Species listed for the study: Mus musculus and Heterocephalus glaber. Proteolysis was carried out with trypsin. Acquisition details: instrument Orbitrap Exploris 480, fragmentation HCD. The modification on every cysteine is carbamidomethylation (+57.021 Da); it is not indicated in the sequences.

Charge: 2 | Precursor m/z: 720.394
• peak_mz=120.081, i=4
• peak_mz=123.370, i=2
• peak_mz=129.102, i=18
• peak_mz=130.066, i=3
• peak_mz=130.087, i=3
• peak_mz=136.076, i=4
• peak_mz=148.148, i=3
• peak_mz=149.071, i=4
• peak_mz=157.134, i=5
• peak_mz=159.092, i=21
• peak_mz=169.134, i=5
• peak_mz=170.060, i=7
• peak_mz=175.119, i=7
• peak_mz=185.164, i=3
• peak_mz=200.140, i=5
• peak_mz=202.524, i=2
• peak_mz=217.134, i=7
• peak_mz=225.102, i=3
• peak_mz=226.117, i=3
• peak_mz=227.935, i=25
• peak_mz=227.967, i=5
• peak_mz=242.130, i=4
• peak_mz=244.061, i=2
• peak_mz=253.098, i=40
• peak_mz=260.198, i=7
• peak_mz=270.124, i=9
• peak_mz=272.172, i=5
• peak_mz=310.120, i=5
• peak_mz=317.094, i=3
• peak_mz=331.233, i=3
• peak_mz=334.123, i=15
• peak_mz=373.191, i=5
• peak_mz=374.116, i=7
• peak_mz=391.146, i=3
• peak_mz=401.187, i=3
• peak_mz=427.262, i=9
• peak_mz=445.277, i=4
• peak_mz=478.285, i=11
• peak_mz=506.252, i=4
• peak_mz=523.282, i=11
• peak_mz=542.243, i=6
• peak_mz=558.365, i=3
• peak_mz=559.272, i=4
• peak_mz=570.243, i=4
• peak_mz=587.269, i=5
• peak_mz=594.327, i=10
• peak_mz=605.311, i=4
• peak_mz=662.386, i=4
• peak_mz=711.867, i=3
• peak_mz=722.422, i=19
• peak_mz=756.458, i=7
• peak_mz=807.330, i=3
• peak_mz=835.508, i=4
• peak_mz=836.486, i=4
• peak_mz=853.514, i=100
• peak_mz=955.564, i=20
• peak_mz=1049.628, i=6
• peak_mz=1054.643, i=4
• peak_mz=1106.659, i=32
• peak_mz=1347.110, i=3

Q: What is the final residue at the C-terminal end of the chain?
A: The residue is leucine or isoleucine (L/I).

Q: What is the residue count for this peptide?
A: The peptide has 13 residues.

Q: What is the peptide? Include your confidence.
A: WM[Oxidation]GPVPPTLNAKL
How sure: 0.99
Other candidates: none close

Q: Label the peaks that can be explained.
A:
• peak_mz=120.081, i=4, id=unassigned
• peak_mz=123.370, i=2, id=unassigned
• peak_mz=129.102, i=18, id=unassigned
• peak_mz=130.066, i=3, id=unassigned
• peak_mz=130.087, i=3, id=unassigned
• peak_mz=136.076, i=4, id=unassigned
• peak_mz=148.148, i=3, id=unassigned
• peak_mz=149.071, i=4, id=unassigned
• peak_mz=157.134, i=5, id=unassigned
• peak_mz=159.092, i=21, id=W immonium
• peak_mz=169.134, i=5, id=unassigned
• peak_mz=170.060, i=7, id=unassigned
• peak_mz=175.119, i=7, id=unassigned
• peak_mz=185.164, i=3, id=unassigned
• peak_mz=200.140, i=5, id=int AK
• peak_mz=202.524, i=2, id=unassigned
• peak_mz=217.134, i=7, id=unassigned
• peak_mz=225.102, i=3, id=unassigned
• peak_mz=226.117, i=3, id=unassigned
• peak_mz=227.935, i=25, id=unassigned
• peak_mz=227.967, i=5, id=unassigned
• peak_mz=242.130, i=4, id=unassigned
• peak_mz=244.061, i=2, id=unassigned
• peak_mz=253.098, i=40, id=unassigned
• peak_mz=260.198, i=7, id=y2
• peak_mz=270.124, i=9, id=b2-CH4SO
• peak_mz=272.172, i=5, id=unassigned
• peak_mz=310.120, i=5, id=unassigned
• peak_mz=317.094, i=3, id=unassigned
• peak_mz=331.233, i=3, id=y3
• peak_mz=334.123, i=15, id=b2
• peak_mz=373.191, i=5, id=unassigned
• peak_mz=374.116, i=7, id=unassigned
• peak_mz=391.146, i=3, id=b3
• peak_mz=401.187, i=3, id=int M[Oxidation]GPV
• peak_mz=427.262, i=9, id=y8++
• peak_mz=445.277, i=4, id=y4
• peak_mz=478.285, i=11, id=unassigned
• peak_mz=506.252, i=4, id=unassigned
• peak_mz=523.282, i=11, id=unassigned
• peak_mz=542.243, i=6, id=unassigned
• peak_mz=558.365, i=3, id=y5
• peak_mz=559.272, i=4, id=a5
• peak_mz=570.243, i=4, id=unassigned
• peak_mz=587.269, i=5, id=b5
• peak_mz=594.327, i=10, id=int PPTLNA
• peak_mz=605.311, i=4, id=unassigned
• peak_mz=662.386, i=4, id=unassigned
• peak_mz=711.867, i=3, id=prec-NH3++
• peak_mz=722.422, i=19, id=unassigned
• peak_mz=756.458, i=7, id=y7
• peak_mz=807.330, i=3, id=unassigned
• peak_mz=835.508, i=4, id=y8-H2O
• peak_mz=836.486, i=4, id=y8-NH3
• peak_mz=853.514, i=100, id=y8
• peak_mz=955.564, i=20, id=unassigned
• peak_mz=1049.628, i=6, id=y10
• peak_mz=1054.643, i=4, id=unassigned
• peak_mz=1106.659, i=32, id=y11
• peak_mz=1347.110, i=3, id=unassigned

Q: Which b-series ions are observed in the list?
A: b2, b3 and b5.